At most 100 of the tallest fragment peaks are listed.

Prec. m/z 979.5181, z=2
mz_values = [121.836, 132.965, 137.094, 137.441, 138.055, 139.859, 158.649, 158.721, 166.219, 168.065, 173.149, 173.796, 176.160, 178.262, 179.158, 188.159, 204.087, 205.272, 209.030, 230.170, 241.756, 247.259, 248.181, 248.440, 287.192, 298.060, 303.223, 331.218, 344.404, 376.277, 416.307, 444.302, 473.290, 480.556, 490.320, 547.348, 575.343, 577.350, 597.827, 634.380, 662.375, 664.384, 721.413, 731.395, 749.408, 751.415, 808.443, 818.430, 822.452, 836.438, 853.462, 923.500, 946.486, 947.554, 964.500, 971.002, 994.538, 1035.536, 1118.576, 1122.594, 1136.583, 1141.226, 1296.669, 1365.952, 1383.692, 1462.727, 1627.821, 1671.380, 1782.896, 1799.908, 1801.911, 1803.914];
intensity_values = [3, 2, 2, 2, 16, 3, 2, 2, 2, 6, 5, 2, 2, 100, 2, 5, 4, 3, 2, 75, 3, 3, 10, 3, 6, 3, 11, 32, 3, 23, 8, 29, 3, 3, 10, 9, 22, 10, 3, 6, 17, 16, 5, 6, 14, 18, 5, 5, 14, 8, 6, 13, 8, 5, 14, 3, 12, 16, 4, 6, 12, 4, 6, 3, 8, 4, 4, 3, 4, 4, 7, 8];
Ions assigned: 376.28 = y1, 490.32 = y2, 577.35 = y3, 664.38 = y4, 751.42 = y5, 822.45 = y6, 923.50 = y7, 994.54 = y8, 1122.59 = y9, 1296.67 = y11, 1383.69 = y12, 1627.82 = y14, 331.22 = b1, 444.30 = b2, 575.34 = b3, 662.38 = b4, 749.41 = b5, 836.44 = b6, 964.50 = b7, 1035.54 = b8, 1136.58 = b9, 473.29 = y2-NH3, 731.40 = b5-H2O, 818.43 = b6-H2O, 946.49 = b7-H2O, 1118.58 = b9-H2O, 303.22 = a1, 416.31 = a2, 547.35 = a3, 634.38 = a4, 721.41 = a5, 808.44 = a6, 971.00 = precursor-NH3++, 230.17 = tag ion
Peptide: [TMT6plex]-TLMSSSQATASSSNK[TMT6plex], high, 99%
Modifications: a TMT 6/10/11-plex tag on the N-terminus and a TMT 6/10/11-plex tag on K15
Molecular formula: C74[13C]8H142N20[15N]2O30S
Monoisotopic mass: 1957.0192 Da
Mass error: +1.2 ppm
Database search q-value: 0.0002
Protein: Proteasome adapter and scaffold protein ECM29 (Ecpas, A0A9J7JAL6)
Protein positions: 632-646
Species: Cricetulus griseus
Stretches of unproven order: none

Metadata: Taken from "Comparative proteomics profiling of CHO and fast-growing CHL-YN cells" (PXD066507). The sample was obtained from Cricetulus griseus. Conditions of this sample: tmt channels: CHO-K1-IgG cells, CHL-YN-IgG cells, lung tissue (triplicates); fraction: 12. The protease here was trypsin. The instrument was Orbitrap Fusion Lumos, and the fragmentation method was HCD.